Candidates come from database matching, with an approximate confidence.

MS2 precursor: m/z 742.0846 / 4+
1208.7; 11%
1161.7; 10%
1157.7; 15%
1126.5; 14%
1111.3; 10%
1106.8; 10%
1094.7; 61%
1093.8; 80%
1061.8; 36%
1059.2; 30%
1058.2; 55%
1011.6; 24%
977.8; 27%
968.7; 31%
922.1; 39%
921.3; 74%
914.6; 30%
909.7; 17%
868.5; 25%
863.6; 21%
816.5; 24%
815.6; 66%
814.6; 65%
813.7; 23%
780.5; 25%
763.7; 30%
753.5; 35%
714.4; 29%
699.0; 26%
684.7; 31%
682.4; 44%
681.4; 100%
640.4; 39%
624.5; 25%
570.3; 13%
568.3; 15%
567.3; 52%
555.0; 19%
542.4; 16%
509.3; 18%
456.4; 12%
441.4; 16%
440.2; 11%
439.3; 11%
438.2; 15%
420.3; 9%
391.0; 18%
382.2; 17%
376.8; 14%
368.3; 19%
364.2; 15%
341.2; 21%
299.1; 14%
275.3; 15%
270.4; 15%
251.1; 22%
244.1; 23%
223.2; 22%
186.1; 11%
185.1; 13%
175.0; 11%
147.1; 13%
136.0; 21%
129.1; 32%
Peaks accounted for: 147.1 -> y1; 275.3 -> y2; 438.2 -> y3; 509.3 -> y4; 624.5 -> y5; 753.5 -> y6; 868.5 -> y7; 1126.5 -> y9; 1058.2 -> y16²⁺; 1093.8 -> y17²⁺; 251.1 -> b2; 567.3 -> b5; 681.4 -> b6; 341.2 -> b6²⁺; 780.5 -> b7; 391.0 -> b7²⁺; 364.2 -> b3-H2O; 223.2 -> a2; 568.3 -> b5 iso1; 682.4 -> b6 iso1
Best match: HIMGQNVADYMRYLM[Oxidation]EEDEDAYKK
Estimated probability: 65%
Also possible: HIMGQNVADYM[Oxidation]RYLMEEDEDAYKK (35%)
The fragments leave the site open.
From protein: Large ribosomal subunit protein uL18 (RPL5, P46777)
Location: 198-221
Precursor neutral mass: 2964.309 Da

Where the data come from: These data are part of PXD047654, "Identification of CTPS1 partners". Sample from Homo sapiens. Sample details: strain: HEK293T; material: cells; extract: GFP-Trap immunoprecipitate, on-bead tryptic digest. Digestion was done with trypsin. Which instrument and fragmentation? Orbitrap Fusion and HCD. Fragment masses are of low resolution, good to about 0.5 m/z.